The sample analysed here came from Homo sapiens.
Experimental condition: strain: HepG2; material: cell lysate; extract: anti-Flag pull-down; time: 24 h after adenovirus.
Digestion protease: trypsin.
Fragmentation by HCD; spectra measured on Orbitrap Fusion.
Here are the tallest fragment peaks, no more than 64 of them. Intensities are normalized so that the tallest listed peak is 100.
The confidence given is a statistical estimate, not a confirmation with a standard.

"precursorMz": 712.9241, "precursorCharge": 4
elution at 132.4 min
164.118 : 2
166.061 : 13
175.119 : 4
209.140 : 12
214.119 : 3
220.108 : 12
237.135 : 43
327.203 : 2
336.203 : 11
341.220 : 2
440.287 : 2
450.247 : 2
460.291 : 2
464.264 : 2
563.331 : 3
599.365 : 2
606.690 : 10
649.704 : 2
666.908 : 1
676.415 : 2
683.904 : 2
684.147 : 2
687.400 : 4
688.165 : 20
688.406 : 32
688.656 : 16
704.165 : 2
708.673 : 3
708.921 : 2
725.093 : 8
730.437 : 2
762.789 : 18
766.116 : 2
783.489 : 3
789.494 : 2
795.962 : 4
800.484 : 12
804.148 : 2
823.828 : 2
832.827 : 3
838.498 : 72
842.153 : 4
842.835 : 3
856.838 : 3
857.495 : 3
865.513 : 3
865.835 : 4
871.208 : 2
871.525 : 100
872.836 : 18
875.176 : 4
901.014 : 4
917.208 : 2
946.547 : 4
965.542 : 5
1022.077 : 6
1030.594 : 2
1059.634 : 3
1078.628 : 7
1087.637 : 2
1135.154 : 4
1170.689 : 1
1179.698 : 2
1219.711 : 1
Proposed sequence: VHVNLLLLEARMQAALLYALRAITR
Confidence: near certain, 99%
Modified residues: none
Formula: C129H222N38O32S
Share of listed intensity explained: 69%
Bonds covered: 13 of 24
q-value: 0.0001
Precursor neutral mass: 2847.667 Da
Peak annotations:
mz,ion
175.119,y1
460.291,y4
730.437,y13++
795.962,y14++
606.690,y16+++
649.704,y17+++
1030.594,y18++
687.400,y18+++
725.093,y19+++
762.789,y20+++
800.484,y21+++
838.498,y22+++
871.525,y23+++
917.208,y24+++
237.135,b2
336.203,b3
450.247,b4
563.331,b5
676.415,b6
789.494,b7
599.365,y5-NH3
783.489,y7-NH3
946.547,y8-NH3
1059.634,y9-NH3
901.014,y16-NH3++
965.542,y17-NH3++
1022.077,y18-NH3++
1078.628,y19-NH3++
209.140,a2
708.673,parent-NH3++++
214.119,internal VN
327.203,internal VNL
341.220,internal NLL
440.287,internal VNLL
464.264,internal HVNL
708.921,parent-NH3++++ M+1